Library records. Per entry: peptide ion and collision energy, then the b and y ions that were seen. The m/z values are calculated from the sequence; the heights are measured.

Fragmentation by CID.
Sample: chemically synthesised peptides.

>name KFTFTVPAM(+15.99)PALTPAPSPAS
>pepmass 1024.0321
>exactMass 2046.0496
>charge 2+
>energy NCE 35
# M/Z  abundance  Ion
361.172  10  y4
458.225  150  y5
524.287  20  b4
529.262  20  y6
625.334  20  b5
626.314  240  y7
724.403  659  b6
727.362  200  y8
795.423  10  b15++
821.456  20  b7
840.446  40  y9
843.950  10  b16++
887.466  20  b17++
892.493  50  b8
935.992  20  b18++
971.511  140  b19++
1008.536  340  y11
1039.528  180  b9
1155.571  30  y12
1207.618  40  b11
1320.702  210  b12
1323.661  999  y14
1421.750  340  b13
1422.730  160  y15
1523.777  20  y16
1589.840  210  b15
1773.924  40  b17

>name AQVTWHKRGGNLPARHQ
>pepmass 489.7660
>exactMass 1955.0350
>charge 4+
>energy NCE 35
# M/Z  abundance  Ion
200.103  60  b2
299.171  20  b3
304.667  40  y5++
411.902  10  y11+++
440.236  40  y3
457.589  50  y12+++
475.252  20  y9++
511.274  20  y4
519.615  70  y13+++
553.302  370  y10++
558.310  10  b15+++
561.302  10  b10++
586.298  999  b5
603.996  230  b16+++
608.326  50  y5
617.350  20  y11++
618.323  20  b11++
629.007  20  y16+++
674.865  60  b12++
685.879  20  y12++

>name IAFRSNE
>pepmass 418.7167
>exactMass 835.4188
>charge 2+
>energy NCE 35
# M/Z  abundance  Ion
148.060  40  y1
185.128  340  b2
262.103  10  y2
326.656  20  y5++
332.197  30  b3
345.190  30  b6++
349.135  20  y3
362.175  20  y6++
488.298  50  b4
505.237  70  y4
575.330  20  b5
652.305  999  y5
689.373  110  b6
723.342  230  y6